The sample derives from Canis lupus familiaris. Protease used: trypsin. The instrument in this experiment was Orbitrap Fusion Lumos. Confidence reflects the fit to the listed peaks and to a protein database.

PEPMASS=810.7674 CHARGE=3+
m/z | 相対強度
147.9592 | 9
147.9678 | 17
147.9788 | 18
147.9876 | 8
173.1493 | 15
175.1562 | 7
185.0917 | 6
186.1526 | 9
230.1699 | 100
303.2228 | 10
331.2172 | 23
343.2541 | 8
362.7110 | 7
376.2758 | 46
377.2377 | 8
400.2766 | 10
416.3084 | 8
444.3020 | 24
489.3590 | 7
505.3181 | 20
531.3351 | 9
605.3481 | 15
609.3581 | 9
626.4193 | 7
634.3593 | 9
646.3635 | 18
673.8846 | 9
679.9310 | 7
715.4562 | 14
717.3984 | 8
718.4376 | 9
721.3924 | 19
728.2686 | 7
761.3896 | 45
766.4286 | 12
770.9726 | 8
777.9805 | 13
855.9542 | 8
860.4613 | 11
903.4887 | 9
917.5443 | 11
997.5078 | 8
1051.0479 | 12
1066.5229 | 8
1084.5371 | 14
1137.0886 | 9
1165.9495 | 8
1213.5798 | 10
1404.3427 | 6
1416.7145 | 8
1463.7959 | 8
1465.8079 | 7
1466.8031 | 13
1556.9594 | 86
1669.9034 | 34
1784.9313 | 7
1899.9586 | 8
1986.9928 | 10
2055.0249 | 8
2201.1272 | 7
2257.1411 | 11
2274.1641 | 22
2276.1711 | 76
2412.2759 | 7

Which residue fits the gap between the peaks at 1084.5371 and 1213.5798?
The difference is 129.0427, which corresponds to glutamate (E), residue mass 129.0426.

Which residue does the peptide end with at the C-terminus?
It is lysine (K).

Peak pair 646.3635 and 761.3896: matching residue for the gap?
The interval measures 115.0261 and matches aspartate (D), residue mass 115.0269.

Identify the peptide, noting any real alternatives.
(+229.16)-TLSDDVK(+229.16)ESFESEEK(+229.16)
Estimated confidence: 99%

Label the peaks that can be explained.
ion	m/z
y1	376.28
y2	505.32
y3	634.36
y4	721.39
y6	997.51
y7	1084.54
y8	1213.58
y10	1669.90
y11	1784.93
y12	1899.96
y13	1986.99
b1	331.22
b2	444.30
b3	531.34
b4	646.36
b5	761.39
b6	860.46
b7(2+)	609.36
b8(2+)	673.88
b9(2+)	717.40
b14	2055.02
y7-H2O	1066.52
a1	303.22
a2	416.31
cleaved tag	230.17

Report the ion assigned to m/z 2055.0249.
You are looking at b14 at m/z 2055.0249, which corresponds to the first 14 residues (TLSDDVKESFESEE), charge 1+.

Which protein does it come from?
arginyltransferase (ATE1, A0A8I3P9C9), residues 419 to 433; the same sequence is also encoded elsewhere (other genes: 6).

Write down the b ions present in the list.
b1, b2, b3, b4, b5, b6, b7, b8, b9 and b14.

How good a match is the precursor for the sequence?
Error in ppm: +0.9 (calculated m/z 810.7667).